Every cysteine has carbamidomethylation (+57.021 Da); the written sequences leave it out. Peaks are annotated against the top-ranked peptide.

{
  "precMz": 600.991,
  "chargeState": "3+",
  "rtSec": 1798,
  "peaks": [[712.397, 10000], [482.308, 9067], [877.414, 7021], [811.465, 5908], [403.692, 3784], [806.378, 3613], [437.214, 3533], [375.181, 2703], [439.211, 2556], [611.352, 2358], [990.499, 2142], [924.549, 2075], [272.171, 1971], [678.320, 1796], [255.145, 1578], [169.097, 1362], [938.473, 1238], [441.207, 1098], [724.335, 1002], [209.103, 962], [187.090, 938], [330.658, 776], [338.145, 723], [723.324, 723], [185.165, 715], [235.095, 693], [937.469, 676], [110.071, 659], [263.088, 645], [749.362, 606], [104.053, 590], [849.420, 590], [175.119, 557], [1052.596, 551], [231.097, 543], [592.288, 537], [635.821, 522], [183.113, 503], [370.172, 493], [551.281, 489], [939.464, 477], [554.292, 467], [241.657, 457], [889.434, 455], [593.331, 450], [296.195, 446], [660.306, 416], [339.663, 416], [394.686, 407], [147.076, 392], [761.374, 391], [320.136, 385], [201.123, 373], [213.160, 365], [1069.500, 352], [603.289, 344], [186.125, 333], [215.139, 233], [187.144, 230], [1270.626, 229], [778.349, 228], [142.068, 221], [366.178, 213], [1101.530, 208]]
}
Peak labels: 175.119 [y1], 272.171 [y2], 482.308 [y4], 241.657 [y4 2+], 611.352 [y5], 712.397 [y6], 811.465 [y7], 924.549 [y8], 209.103 [b2], 338.145 [b3], 437.214 [b4], 678.320 [b7], 339.663 [b7 2+], 749.362 [b8], 375.181 [b8 2+], 806.378 [b9], 403.692 [b9 2+], 877.414 [b10], 439.211 [b10 2+], 990.499 [b11], 255.145 [y2-NH3], 320.136 [b3-H2O], 603.289 [b6-H2O], 660.306 [b7-H2O], 330.658 [b7-H2O 2+], 366.178 [b8-H2O 2+], 394.686 [b9-H2O 2+], 849.420 [a10], 183.113 [int(VT-H2O)], 185.165 [int(LV-CO)], 201.123 [int(VT)], 213.160 [int(LV)], 231.097 [int(TE)], 370.172 [int(PSGAG)], 441.207 [int(PSGAGA)], 110.071 [imm H]
Top candidate: HAEVPSGAGALVTEPIPR (confidence 99%)
Chemical formula: C79H129N23O25
Calculated monoisotopic mass: 1799.9530 Da
Matched intensity: 83%
Bond coverage: 13 of 17
Protein's organism: Toxoplasma gondii

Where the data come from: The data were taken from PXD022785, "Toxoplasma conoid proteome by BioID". The specimen is from Toxoplasma gondii RH. The sample was digested using trypsin. The experiment used Q Exactive as its mass spectrometer.